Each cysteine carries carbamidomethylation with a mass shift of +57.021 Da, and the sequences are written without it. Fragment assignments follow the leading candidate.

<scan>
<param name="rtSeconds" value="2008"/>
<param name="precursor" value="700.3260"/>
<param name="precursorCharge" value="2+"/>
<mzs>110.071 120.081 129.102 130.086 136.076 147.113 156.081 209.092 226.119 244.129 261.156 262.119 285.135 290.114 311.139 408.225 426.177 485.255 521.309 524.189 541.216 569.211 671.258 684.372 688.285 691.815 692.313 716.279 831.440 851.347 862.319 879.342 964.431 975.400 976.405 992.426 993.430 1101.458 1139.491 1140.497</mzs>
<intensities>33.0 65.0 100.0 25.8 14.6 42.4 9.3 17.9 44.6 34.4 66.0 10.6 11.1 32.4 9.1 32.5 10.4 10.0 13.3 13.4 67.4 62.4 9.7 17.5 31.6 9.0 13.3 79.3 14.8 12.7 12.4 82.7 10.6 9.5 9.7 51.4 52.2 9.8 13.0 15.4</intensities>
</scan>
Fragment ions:
147.113 → y1 +K
261.156 → y2 +N
408.225 → y3 +F
521.309 → y4 +L
684.372 → y5 +Y
831.440 → y6 +F
569.211 → b5
716.279 → b6 +F
879.342 → b7 +Y
992.426 → b8 +L
1139.491 → b9 +F
129.102 → y1-H2O
130.086 → y1-NH3
244.129 → y2-NH3
862.319 → b7-NH3
975.400 → b8-NH3
290.114 → a3
541.216 → a5
688.285 → a6
851.347 → a7
964.431 → a8
691.815 → precursor-NH3^2+
262.119 → internal FN
285.135 → internal HF
311.139 → internal FY
110.071 → H immonium
120.081 → F immonium
136.076 → Y immonium
692.313 → precursor-NH3^2+ 13C
976.405 → b8-NH3 13C
993.430 → b8 13C
1140.497 → b9 13C
Suggested sequence: D[Dehydrated]GYNHFYLFNK 85%; else anything else 15%
Theoretical neutral mass: 1398.6357 Da; Precursor mass error: +1.3 ppm; Backbone bonds with an ion: 6 of 10; Measured neutral mass: 1398.637 Da; Order not shown by the fragments: D1-H5

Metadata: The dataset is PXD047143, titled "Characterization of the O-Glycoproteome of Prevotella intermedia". This sample is of Prevotella intermedia ATCC 25611 = DSM 20706 origin. Experimental condition: strain: ATCC 25611. Protein digestion was performed with trypsin. The mass spectrometer was Orbitrap Fusion Lumos.